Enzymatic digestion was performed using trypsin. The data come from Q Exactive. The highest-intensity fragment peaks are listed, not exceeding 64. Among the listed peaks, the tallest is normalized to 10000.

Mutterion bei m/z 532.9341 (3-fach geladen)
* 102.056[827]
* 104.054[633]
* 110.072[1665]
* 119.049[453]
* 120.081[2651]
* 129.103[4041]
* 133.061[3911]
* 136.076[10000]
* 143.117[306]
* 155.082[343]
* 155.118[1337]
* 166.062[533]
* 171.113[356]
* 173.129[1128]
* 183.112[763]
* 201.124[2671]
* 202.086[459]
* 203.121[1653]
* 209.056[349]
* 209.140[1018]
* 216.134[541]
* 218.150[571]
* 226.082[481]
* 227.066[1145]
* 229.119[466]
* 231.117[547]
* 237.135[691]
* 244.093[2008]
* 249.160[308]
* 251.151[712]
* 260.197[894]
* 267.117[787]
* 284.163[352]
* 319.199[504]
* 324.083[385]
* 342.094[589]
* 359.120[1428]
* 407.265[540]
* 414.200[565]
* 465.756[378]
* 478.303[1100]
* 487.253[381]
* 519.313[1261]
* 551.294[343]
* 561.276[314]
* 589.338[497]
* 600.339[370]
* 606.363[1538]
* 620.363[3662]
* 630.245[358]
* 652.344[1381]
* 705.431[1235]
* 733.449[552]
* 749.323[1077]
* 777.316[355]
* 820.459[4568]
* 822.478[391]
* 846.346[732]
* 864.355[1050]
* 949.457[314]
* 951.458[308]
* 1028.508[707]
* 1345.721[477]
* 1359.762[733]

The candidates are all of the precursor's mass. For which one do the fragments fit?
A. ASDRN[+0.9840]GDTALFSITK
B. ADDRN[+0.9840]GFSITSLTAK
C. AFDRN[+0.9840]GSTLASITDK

Chosen: B (ADDRN[+0.9840]GFSITSLTAK). Ion matches (b and y): 0 for A, 8 for B and 1 for C.

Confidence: probable
Labelled peaks: y1-H2O at 129.103 | y6 at 620.363 | y2-NH3 at 201.124 | imm F at 120.081 | y5 at 519.313 | a7 at 749.323 | b8 at 864.355 | b8-H2O at 846.346 | y5-H2O²⁺ at 251.151 | y2 at 218.150 | y7 at 733.449 | y3 at 319.199 | b6 at 630.245 | b7 at 777.316